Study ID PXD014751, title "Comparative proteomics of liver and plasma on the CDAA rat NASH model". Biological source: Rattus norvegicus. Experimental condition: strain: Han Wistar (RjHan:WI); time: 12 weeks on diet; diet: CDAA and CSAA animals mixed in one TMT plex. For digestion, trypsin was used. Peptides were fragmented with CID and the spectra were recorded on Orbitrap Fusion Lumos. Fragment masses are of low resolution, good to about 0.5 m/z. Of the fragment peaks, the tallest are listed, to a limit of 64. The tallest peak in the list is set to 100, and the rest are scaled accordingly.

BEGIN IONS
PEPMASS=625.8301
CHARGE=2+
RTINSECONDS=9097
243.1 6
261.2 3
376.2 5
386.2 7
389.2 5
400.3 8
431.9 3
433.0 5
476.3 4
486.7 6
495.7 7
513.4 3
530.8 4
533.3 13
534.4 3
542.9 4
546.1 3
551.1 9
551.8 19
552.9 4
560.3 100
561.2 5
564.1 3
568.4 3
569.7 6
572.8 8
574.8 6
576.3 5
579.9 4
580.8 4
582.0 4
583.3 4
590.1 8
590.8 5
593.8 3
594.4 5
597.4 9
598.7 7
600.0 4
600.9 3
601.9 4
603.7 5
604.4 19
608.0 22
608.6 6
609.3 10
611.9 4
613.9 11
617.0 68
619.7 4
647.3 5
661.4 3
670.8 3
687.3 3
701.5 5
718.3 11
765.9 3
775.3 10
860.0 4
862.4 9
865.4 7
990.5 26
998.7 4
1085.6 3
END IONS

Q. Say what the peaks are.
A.
y2+ 261.2
y3+ 389.2
y4+ 476.3
y5+ 590.1
y6+ 647.3
y7+ 718.3
y8+ 865.4
b2+ 386.2
b3+ 533.3
b4+ 604.4
b5+ 661.4
b6+ 775.3
b7+ 862.4
b8+ 990.5
y2-H2O+ 243.1
a4+ 576.3
prec-H2O++ 617.0
b3+ isotope 534.4

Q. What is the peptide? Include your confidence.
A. (tmt)-GVFAGNSQEL, probability 99%

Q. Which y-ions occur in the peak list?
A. y2, y3, y4, y5, y6, y7 and y8.

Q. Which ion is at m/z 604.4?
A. That peak, m/z 604.4, is b4+: the first 4 residues (GVFA), charge 1+.

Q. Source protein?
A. Amine oxidase (Ppox, D3ZVN7), residues 180 to 189.